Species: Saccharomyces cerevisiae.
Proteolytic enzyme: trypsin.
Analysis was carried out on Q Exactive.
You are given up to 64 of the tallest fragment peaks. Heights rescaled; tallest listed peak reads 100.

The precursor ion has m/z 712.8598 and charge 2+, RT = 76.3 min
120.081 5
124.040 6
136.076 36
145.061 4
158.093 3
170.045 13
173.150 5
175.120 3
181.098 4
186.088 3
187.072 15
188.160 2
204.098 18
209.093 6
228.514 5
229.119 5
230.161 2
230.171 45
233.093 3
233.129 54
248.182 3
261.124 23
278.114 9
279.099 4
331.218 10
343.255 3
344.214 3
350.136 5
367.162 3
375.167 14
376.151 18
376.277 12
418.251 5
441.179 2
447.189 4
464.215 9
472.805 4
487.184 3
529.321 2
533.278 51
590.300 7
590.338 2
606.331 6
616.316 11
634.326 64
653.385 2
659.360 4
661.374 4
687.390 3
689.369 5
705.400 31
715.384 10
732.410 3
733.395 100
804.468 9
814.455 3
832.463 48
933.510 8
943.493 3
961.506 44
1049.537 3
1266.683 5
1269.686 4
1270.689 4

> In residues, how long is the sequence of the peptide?
A total of 11 residues.

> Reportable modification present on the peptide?
Yes, as follows: a TMT 6/10/11-plex tag on the N-terminus.

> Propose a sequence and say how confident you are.
* (tmt)-TSDTVVEPYNA (99%)

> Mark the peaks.
204.10 = y2+ | 367.16 = y3+ | 464.22 = y4+ | 331.22 = b1+ | 418.25 = b2+ | 533.28 = b3+ | 634.33 = b4+ | 733.40 = b5+ | 832.46 = b6+ | 961.51 = b7+ | 186.09 = y2-H2O+ | 187.07 = y2-NH3+ | 350.14 = y3-NH3+ | 447.19 = y4-NH3+ | 616.32 = b4-H2O+ | 715.38 = b5-H2O+ | 814.46 = b6-H2O+ | 943.49 = b7-H2O+ | 606.33 = a4+ | 705.40 = a5+ | 804.47 = a6+ | 933.51 = a7+ | 229.12 = int(VE) | 233.13 = int(PY-CO) | 261.12 = int(PY) | 278.11 = int(YN) | 375.17 = int(PYN) | 136.08 = Y immonium | 230.17 = cleaved tag